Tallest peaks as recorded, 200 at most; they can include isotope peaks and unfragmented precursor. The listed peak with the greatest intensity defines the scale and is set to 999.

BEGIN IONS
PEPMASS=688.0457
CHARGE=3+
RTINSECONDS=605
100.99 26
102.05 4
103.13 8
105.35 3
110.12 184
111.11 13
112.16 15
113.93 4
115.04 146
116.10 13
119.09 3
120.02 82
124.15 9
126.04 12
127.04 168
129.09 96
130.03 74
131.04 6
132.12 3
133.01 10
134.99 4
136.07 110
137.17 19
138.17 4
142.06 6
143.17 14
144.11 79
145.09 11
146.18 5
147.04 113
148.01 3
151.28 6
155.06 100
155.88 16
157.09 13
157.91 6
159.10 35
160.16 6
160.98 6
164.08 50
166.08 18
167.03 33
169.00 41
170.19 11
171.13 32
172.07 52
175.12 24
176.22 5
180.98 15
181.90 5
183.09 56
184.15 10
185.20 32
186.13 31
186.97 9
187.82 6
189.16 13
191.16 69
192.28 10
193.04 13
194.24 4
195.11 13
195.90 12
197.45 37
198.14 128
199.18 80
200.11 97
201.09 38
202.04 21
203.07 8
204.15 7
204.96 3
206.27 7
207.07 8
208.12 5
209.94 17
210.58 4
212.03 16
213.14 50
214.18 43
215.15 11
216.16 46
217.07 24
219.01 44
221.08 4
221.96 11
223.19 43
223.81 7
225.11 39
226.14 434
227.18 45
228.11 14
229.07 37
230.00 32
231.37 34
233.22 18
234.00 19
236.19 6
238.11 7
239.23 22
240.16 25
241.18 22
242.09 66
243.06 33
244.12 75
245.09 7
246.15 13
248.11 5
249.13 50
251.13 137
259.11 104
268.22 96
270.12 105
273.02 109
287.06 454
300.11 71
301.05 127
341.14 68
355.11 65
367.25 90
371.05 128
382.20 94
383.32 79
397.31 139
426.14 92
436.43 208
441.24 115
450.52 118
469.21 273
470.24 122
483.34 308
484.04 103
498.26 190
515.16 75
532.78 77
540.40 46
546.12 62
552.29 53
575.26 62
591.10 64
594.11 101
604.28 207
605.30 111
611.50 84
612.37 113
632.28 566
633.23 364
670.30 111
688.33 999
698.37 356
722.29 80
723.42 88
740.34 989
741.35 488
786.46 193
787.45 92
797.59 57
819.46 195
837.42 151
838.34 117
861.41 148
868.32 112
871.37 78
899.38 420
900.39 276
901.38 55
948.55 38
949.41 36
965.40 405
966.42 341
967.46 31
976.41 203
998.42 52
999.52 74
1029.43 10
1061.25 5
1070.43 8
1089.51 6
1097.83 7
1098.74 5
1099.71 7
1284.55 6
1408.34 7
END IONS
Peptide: AFLHYPGLVVPQPQRPDK
Estimated probability: 0.99
Not ruled out: none
Modifications: none
Theoretical neutral mass: 2061.1160 Da
Error: -0.3 ppm
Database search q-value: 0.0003
Fragment matches:
imm. F 120.02
y(1)-H2O 129.09
imm. Y 136.07
y(1) 147.04
a(2) 191.16
b(2) 219.01
y(2)-H2O 244.12
y(3)-H2O 341.14
a(4) or b(8)-H2O^2+ 441.24
b(8)^2+ 450.52
b(4) 469.21
y(8)^2+ 483.34
y(4)-NH3 498.26
y(4) 515.16
y(9)^2+ 532.78
a(5) 604.28
b(5) 632.28
y(6)-H2O 722.29
y(6)-NH3 723.42
y(6) 740.34
y(6) M+1 741.35
b(7) 786.46
b(7) M+1 787.45
y(14)^2+ 797.59
y(7) 868.32
b(8) 899.38
b(8) M+1 900.39
y(8) 965.40
b(9) 998.42

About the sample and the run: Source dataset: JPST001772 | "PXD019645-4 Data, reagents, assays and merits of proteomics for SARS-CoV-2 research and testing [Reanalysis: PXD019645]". Proteolysis was carried out with trypsin. MS used: Orbitrap Fusion Lumos. MS2 resolution: low (0.5 m/z tolerance).